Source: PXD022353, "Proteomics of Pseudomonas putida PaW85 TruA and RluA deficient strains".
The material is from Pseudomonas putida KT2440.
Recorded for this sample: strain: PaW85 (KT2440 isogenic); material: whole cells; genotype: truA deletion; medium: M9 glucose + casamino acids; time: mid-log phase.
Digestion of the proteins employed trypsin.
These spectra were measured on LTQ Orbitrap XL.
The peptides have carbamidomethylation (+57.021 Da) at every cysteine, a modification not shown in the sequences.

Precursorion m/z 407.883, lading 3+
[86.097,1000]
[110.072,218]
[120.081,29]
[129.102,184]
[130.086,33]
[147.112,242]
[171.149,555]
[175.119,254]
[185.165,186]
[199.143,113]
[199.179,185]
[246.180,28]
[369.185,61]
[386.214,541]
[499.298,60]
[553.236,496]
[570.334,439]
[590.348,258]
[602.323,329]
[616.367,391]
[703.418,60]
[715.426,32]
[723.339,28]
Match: HSVNDVALPNR, 99%
Mods: none
Share of listed intensity explained: 54%
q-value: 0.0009
Neutral mass: 1220.627 Da
Stretches of unproven order: H1-D5, P9-N10
Fragment matches: 86.097: imm. L/I | 110.072: imm. H | 175.119: y(1) | 369.185: y(3)-17 | 386.214: y(3) | 499.298: y(4) | 553.236: b(5) | 570.334: y(5) | 723.339: b(7)